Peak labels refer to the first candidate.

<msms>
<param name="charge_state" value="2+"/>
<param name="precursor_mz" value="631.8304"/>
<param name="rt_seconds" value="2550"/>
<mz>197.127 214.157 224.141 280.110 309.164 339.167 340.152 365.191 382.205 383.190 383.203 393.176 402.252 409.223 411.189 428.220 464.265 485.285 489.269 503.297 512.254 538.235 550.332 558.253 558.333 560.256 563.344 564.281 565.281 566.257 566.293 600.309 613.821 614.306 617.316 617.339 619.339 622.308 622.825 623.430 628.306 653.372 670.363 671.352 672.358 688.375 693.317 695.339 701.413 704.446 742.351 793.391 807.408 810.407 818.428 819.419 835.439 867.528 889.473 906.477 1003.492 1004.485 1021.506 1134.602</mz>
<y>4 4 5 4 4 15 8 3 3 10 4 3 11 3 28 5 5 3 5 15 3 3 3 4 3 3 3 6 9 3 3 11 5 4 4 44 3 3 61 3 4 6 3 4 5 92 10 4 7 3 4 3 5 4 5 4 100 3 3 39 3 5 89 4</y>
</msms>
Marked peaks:
214.157: a2
224.141: b2-H2O
339.167: b3-H2O
340.152: b3-NH3
402.252: y3
409.223: y7-H2O^2
411.189: b4-NH3
428.220: b4
485.285: y4-H2O
503.297: y4
558.253: b5-NH3
600.309: y5-NH3
617.339: y5
622.825: parent-H2O^2
628.306: b6-H2O
670.363: y6-H2O
671.352: y6-NH3
688.375: y6
742.351: b7-H2O
818.428: y7-NH3
835.439: y7
906.477: y8
1003.492: y9-H2O
1004.485: y9-NH3
1021.506: y9
1134.602: y10
Likeliest peptide: QLN[+0.9840]AFANTNIR - 50%; else QLN[+0.9840]AFANTNLR - 50%
These differ only by I and L, which have the same mass.
Observed mass: 1261.646 Da

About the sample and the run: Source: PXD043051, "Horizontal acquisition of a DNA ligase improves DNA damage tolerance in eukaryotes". The sample was obtained from Adineta vaga. Recorded for this sample: material: whole animal soluble protein extract. Proteins were digested with trypsin. Data acquired on timsTOF Pro.